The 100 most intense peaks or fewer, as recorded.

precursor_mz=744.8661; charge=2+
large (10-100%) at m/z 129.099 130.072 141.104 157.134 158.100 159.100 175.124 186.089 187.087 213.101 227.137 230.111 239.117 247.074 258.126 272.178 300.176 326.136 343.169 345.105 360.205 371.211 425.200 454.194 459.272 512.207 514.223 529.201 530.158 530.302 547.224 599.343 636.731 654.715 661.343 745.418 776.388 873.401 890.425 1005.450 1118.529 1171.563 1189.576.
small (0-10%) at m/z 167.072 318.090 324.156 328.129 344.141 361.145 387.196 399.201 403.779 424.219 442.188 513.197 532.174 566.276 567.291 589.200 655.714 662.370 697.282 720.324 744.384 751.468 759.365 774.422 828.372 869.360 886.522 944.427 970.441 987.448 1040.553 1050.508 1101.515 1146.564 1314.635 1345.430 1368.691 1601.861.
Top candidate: LWAIDNDMAVGQR
Confidence: confident
Runners-up: none in contention
Modifications: none
Chemical formula: C64H101N19O20S
Calculated mass: 1487.7191 Da
Precursor error: -1.0 ppm
Bond coverage: 10 of 12
Protein match: Lsr2 family protein (Cgl1746, Q8NPR5)
Position in protein: 87-99
Neutral mass: 1487.718 Da
Fragment annotation: {"175.124": "y1", "272.178": "a2", "300.176": "b2", "343.169": "y3-NH3", "345.105": "int DND", "360.205": "y3", "371.211": "b3", "459.272": "y4", "530.302": "y5", "661.343": "y6", "759.365": "y7-NH3", "776.388": "y7", "873.401": "y8-NH3", "890.425": "y8", "987.448": "y9-H2O", "1005.450": "y9", "1101.515": "y10-NH3", "1118.529": "y10", "1171.563": "y11-H2O", "1189.576": "y11", "1314.635": "b12"}

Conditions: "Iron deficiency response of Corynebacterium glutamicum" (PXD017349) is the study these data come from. Sample species: Corynebacterium glutamicum ATCC 13032. Conditions of this sample: strain: ATCC 13032; genotype: wild type; material: cells; medium: glucose minimal medium; time: late exponential phase; treatment: regular iron; dose: 36 µM iron. The protease here was trypsin. Analysis was carried out on TripleTOF 6600.